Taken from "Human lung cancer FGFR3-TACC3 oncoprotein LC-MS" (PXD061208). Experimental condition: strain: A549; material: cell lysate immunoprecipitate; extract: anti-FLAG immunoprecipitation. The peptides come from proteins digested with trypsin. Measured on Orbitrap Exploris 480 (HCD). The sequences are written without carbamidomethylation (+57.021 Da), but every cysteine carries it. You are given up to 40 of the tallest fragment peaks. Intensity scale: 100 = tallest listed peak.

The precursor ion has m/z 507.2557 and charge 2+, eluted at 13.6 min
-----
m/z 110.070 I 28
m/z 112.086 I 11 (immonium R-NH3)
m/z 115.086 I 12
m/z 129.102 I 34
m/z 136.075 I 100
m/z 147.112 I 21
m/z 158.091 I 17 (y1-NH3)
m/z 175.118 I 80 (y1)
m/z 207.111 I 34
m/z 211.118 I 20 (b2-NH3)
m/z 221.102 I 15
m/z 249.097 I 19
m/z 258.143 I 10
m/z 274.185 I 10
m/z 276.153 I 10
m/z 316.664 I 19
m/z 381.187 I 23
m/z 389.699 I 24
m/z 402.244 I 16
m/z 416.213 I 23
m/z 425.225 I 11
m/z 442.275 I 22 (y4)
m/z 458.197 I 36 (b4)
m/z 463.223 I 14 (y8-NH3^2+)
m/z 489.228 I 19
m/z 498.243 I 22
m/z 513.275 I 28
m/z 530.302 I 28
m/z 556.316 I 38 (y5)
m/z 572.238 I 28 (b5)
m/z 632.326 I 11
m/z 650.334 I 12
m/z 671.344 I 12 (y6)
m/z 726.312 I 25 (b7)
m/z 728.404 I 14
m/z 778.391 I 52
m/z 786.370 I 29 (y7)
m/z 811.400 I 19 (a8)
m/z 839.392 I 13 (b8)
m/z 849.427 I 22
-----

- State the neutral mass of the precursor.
  It is 1012.497 Da, since (m/z − 1.00728) × 2 gives that value.

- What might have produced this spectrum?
  ARDDNPGLR
ID confidence: 99%

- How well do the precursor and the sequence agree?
  The deviation from the calculated m/z of 507.2598 is -8.0 ppm.

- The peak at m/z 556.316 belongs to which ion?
  Ion y5 is the peak at m/z 556.316: the last 5 residues (NPGLR), charge 1+.

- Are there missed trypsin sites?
  1 missed: after R2.